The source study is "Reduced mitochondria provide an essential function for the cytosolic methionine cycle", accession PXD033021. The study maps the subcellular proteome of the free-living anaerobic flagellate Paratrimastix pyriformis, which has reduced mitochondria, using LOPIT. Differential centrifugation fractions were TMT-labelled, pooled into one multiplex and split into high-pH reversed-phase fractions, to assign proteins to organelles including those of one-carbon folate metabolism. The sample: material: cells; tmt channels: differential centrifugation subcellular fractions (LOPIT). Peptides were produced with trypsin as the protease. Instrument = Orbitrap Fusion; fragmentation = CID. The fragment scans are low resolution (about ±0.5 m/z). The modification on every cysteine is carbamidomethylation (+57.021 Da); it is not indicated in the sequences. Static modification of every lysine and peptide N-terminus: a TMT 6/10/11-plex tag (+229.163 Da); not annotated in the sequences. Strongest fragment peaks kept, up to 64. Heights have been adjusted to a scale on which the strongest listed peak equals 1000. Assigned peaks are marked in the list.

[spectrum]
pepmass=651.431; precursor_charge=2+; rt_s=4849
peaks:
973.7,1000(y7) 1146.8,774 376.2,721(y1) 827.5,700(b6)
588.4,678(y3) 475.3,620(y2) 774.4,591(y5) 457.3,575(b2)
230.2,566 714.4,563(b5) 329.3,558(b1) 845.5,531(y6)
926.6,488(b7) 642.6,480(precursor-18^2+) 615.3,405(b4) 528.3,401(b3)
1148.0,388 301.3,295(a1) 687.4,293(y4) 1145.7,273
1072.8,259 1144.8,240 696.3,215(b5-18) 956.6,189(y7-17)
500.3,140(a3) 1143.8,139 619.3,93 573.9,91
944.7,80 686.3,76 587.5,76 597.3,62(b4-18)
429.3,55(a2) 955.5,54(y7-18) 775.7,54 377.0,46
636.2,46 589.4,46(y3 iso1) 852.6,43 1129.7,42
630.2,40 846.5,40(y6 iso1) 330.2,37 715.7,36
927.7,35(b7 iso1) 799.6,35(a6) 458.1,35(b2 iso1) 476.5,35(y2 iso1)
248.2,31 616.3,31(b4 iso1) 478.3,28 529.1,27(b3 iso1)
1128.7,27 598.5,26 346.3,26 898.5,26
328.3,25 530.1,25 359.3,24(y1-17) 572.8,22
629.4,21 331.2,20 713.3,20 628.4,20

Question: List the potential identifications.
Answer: VQASVIVK
Estimated confidence: 99%

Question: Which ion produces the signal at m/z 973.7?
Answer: The ion at m/z 973.7 is y7, corresponding to the last 7 residues (QASVIVK), charge 1+.

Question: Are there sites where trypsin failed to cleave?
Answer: It has none.

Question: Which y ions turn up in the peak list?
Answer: y1, y2, y3, y4, y5, y6 and y7.

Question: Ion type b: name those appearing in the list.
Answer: b1, b2, b3, b4, b5, b6 and b7.